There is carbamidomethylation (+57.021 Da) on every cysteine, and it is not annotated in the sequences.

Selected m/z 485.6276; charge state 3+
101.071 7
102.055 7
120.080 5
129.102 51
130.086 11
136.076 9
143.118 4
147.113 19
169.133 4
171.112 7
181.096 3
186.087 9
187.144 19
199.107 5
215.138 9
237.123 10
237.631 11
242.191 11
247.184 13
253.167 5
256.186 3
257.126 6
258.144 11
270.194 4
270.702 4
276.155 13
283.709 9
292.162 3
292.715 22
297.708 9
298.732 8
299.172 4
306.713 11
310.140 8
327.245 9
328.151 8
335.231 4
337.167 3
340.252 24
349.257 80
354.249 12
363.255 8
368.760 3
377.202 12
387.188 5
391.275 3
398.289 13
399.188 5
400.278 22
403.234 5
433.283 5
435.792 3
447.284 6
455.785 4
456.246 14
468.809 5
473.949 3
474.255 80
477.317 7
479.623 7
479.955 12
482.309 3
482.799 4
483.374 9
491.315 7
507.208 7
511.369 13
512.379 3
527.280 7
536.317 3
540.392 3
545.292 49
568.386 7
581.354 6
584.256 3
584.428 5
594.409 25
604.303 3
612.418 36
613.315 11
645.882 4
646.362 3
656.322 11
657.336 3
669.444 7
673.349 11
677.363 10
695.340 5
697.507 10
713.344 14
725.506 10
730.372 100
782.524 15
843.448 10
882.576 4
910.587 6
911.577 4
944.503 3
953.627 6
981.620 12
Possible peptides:
1. LRKITIGQAPTEK (99%)
Mods: none | Chemical formula: C64H115N19O19 | Theoretical neutral mass: 1453.8617 Da | Mass error: -0.5 ppm | Intensity explained: 69% | Bonds covered: 11 of 12 | Protein: C-1-tetrahydrofolate synthase, cytoplasmic (MTHFD1, P11586) | Residues: 541-553 | Organism: Homo sapiens | Measured neutral mass: 1453.861 Da | Residues whose order the peaks leave open: L1-R2
Peaks accounted for:
- 101.071: immonium Q
- 102.055: immonium E
- 129.102: y1-H2O
- 130.086: y1-NH3
- 143.118: int(IG-CO)
- 147.113: y1
- 171.112: int(IG)
- 181.096: int(PT-H2O)
- 186.087: int(GQ)
- 187.144: int(IT-CO)
- 199.107: int(PT)
- 215.138: int(IT)
- 237.631: y4^2+
- 247.184: b4-H2O^2+
- 253.167: b2-NH3
- 256.186: b4^2+
- 257.126: int(GQA)
- 258.144: y2-H2O
- 270.194: b2
- 276.155: y2
- 297.708: b5-H2O^2+
- 299.172: int(IGQ)
- 306.713: b5^2+
- 310.140: int(PTE-H2O)
- 328.151: int(PTE)
- 354.249: b6-H2O^2+
- 363.255: b6^2+
- 377.202: y3
- 398.289: b3
- 399.188: int(APTE)
- 447.284: b8-NH3^2+
- 456.246: y4-H2O
- 474.255: y4
- 479.623: p-H2O^3+
- 479.955: p-NH3^3+
- 482.309: b9-H2O^2+
- 482.799: b9-NH3^2+
- 483.374: a4
- 491.315: b9^2+
- 511.369: b4
- 527.280: y5-H2O
- 545.292: y5
- 581.354: b11-H2O^2+
- 594.409: b5-H2O
- 612.418: b5
- 645.882: b12-H2O^2+
- 656.322: y6-NH3
- 673.349: y6
- 697.507: a6
- 713.344: y7-NH3
- 725.506: b6
- 730.372: y7
- 782.524: b7
- 843.448: y8
- 910.587: b8
- 944.503: y9
- 953.627: a9
- 981.620: b9

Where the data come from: The biological source of the sample is Homo sapiens. Fragmentation used: HCD.